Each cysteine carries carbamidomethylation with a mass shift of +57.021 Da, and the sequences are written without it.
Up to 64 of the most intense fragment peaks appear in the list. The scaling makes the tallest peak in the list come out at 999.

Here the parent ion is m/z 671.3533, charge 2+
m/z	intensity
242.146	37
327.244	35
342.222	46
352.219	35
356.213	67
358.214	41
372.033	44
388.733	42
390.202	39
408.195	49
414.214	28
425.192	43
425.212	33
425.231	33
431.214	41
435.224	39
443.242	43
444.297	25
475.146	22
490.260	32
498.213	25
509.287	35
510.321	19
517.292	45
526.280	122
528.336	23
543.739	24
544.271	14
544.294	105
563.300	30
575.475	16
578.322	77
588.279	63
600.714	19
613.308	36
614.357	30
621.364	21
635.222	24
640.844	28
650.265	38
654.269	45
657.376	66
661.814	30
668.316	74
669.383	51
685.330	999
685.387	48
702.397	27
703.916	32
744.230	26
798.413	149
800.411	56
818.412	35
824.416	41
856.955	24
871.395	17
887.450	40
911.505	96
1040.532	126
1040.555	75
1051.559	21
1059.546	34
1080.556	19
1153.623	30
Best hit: TSLELLPYYSR (very high, 99%)
Elemental formula: C62H96N14O19 | Calculated monoisotopic mass: 1340.6976 Da | Share of listed intensity explained: 53% | Bonds covered: 8 of 10 | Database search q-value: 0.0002 | Stretches of unproven order: T1-S2, S10-R11
Assigned peaks: 685.330: y5+, 798.413: y6+, 1040.532: y8+, 526.280: b5-H2O+, 544.294: b5+, 911.505: y7+, 668.316: y5-NH3+, 657.376: b6+, 588.279: y4+, 408.195: y3-NH3+, 431.214: b4+, 425.212: y3+, 1153.623: y9+, 1080.556: b9+

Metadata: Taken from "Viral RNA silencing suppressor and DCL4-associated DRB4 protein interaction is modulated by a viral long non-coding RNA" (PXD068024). The sample was sourced from Nicotiana benthamiana. Sample conditions: material: leaf; treatment: TurboID-EYFP-p14 (bait); extract: streptavidin enrichment of biotinylated proteins; dose: 200 µM biotin; time: 40 h post-infiltration plus 6 h biotin; method: timsTOF Pro 2, DDA. The proteins had been digested by trypsin.